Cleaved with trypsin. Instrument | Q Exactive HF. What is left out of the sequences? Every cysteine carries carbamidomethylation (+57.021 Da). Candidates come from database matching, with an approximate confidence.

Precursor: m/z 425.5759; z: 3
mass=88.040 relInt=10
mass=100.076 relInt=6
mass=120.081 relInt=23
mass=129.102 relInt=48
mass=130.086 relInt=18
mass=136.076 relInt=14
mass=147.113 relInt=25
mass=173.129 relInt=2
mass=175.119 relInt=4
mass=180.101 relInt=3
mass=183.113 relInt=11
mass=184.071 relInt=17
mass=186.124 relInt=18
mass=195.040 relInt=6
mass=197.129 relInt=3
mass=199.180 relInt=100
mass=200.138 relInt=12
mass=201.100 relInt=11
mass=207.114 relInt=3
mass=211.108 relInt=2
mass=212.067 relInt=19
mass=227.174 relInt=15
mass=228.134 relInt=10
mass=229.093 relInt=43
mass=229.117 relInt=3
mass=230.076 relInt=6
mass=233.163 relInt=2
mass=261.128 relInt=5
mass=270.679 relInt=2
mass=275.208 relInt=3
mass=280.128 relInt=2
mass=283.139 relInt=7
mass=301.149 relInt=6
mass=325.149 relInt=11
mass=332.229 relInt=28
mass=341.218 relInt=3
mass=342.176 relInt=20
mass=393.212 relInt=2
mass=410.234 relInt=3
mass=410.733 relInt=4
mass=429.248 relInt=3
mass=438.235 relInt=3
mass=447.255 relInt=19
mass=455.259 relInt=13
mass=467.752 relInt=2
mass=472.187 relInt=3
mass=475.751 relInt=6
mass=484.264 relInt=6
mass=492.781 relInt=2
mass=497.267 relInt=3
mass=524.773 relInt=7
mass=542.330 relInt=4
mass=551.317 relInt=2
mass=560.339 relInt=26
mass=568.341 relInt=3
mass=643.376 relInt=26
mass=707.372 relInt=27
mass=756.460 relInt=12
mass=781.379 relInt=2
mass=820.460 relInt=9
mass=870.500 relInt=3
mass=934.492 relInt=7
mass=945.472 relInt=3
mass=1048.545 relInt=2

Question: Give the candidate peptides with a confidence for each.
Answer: {"LINNIM[Oxidation]LDGKK": "90%", "LINNIM[Oxidation]IDGKK": "10%"}

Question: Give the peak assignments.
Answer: 88.04 [immonium D] | 129.10 [y1-H2O] | 130.09 [y1-NH3] | 147.11 [y1] | 186.12 [internal GK] | 199.18 [a2] | 200.14 [internal IN-CO] | 201.10 [internal NN-CO] | 227.17 [b2] | 228.13 [internal IN] | 229.09 [internal NN] | 229.12 [internal LD] | 261.13 [internal IM[Oxidation]] | 275.21 [y2] | 301.15 [internal DGK] | 332.23 [y3] | 341.22 [b3] | 342.18 [internal INN] | 410.73 [y7^2+] | 429.25 [y4-H2O] | 438.24 [b4-NH3] | 447.26 [y4] | 455.26 [b4] | 467.75 [y8^2+] | 524.77 [y9^2+] | 542.33 [y5-H2O] | 551.32 [b5-NH3] | 560.34 [y5] | 568.34 [b5] | 643.38 [y6-CH4SO] | 707.37 [y6] | 756.46 [y7-CH4SO] | 820.46 [y7] | 870.50 [y8-CH4SO] | 934.49 [y8] | 1048.55 [y9]

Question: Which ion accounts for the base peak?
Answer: m/z 199.180 is assigned as a2, that is, the first 2 residues (LI), charge 1+, minus CO.

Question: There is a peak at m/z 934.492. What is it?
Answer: The ion at m/z 934.492 is y8, corresponding to the last 8 residues (NIMLDGKK), charge 1+.

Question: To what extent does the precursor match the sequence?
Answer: The m/z calculates to 425.5761, so the error is -0.4 ppm.

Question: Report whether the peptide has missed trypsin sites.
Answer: Total missed: 1 (after K10).